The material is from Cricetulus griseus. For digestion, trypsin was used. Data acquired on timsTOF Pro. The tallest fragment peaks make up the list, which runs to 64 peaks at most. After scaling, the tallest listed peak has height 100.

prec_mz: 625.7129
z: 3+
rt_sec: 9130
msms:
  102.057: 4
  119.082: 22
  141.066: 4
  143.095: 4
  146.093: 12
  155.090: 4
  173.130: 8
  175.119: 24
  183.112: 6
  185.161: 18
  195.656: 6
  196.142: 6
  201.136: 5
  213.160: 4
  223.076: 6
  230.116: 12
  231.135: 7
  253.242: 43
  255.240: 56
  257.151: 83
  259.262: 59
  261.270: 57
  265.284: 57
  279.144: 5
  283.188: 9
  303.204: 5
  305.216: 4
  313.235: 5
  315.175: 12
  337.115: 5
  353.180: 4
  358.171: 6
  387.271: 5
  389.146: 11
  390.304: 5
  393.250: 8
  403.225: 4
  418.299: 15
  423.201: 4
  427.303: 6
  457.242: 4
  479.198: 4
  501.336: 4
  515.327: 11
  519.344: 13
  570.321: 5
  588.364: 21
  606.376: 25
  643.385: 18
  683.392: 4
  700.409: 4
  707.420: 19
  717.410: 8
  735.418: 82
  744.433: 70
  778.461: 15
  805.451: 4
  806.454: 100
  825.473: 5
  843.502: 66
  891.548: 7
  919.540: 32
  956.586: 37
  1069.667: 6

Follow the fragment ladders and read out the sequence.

Precursor (3+) at m/z 625.7129: neutral mass 1874.117 Da.

From the C-terminus, the y series, with water plus one proton (19.018) as its origin:
y1 175.119: +156.101 = R
y3 387.271: +212.152 = a gap that could be L/I + V
y4 515.327: +128.056 = Q
y5 643.385: +128.058 = Q
y6 744.433: +101.048 = T
y7 843.502: +99.069 = V
y8 956.586: +113.084 = L/I
y9 1069.667: +113.081 = L/I
Last y ion to whole peptide (MH+): 805.46 = a gap that this step does not resolve

b series, read from the N-terminus, beginning at a proton (1.007):
b1 418.299: +417.292 = L/I with the terminal +304.21
b2 519.344: +101.045 = T
b3 606.376: +87.032 = S
b4 735.418: +129.042 = E
b5 806.454: +71.036 = A
b6 919.540: +113.086 = L/I

From these steps alone: [+304.2071]-LTSEALLVTQQ[212.152 Da]R. I and L are not distinguished.

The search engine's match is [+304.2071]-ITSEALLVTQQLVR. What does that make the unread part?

212.152: LV, 212.152 by calculation
The whole peptide comes to 1874.116 Da, against 1874.117 measured.

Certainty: 99%
Identified fragments:
  175.119 y1+
  213.160 internal LV
  305.216 intact tag
  358.171 internal TQQ
  387.271 y3+
  390.304 a1+
  418.299 b1+
  457.242 internal VTQQ
  501.336 b2-H2O+
  515.327 y4+
  519.344 b2+
  588.364 b3-H2O+
  606.376 b3+
  643.385 y5+
  707.420 a4+
  717.410 b4-H2O+
  735.418 b4+
  744.433 y6+
  778.461 a5+
  806.454 b5+
  843.502 y7+
  891.548 a6+
  919.540 b6+
  956.586 y8+
  1069.667 y9+